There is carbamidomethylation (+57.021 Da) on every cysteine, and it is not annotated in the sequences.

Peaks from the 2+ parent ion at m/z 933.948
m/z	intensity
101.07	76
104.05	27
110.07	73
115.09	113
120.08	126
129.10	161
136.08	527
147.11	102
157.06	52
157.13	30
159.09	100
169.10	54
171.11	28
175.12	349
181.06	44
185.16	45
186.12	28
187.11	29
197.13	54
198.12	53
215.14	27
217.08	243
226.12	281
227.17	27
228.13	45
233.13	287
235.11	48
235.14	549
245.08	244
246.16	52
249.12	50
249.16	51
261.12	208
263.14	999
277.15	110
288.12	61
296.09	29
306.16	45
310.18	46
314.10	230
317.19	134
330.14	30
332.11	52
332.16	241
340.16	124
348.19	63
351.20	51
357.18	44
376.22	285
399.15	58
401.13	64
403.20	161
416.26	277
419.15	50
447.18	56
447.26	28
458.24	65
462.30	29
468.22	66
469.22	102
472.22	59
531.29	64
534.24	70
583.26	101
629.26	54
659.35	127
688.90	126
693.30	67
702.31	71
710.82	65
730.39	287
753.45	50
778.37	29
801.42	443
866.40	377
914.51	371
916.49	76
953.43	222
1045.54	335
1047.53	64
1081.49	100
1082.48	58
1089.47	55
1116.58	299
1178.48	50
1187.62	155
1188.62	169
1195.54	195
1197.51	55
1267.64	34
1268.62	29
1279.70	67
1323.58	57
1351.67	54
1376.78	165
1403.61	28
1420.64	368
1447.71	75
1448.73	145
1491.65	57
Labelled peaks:
175.12: y1
306.16: y2
469.22: y3
583.26: y4
866.40: y6
953.43: y7
1081.49: y8
1195.54: y9
1323.58: y10
1420.64: y11
710.82: y11²⁺
263.14: b2
376.22: b3
447.26: b4
468.22: y7-H2O²⁺
1403.61: y11-NH3
702.31: y11-NH3²⁺
235.14: a2
330.14: internal NQS
340.16: internal PQN
348.19: internal YLA
101.07: immonium Q
104.05: immonium M
136.08: immonium Y
159.09: immonium W
ID: VYLAPQNQSPWNYMR (prob. 99%)
Backbone bonds with an ion: 12 of 14; Precursor neutral mass: 1865.881 Da; Residues whose order the peaks leave open: V1-Y2, P10-W11

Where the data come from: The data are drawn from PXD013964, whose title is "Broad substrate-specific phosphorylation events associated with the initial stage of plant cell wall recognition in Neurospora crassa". Derived from Neurospora crassa. The sample: strain: FGSC 2489; genotype: wild type; medium: Vogel's salts, pre-grown on 2% sucrose; treatment: glucomannodextrins; dose: 2 mM; time: 2 minute. Proteolytic enzyme: trypsin. Mass spectrometer used: Q Exactive.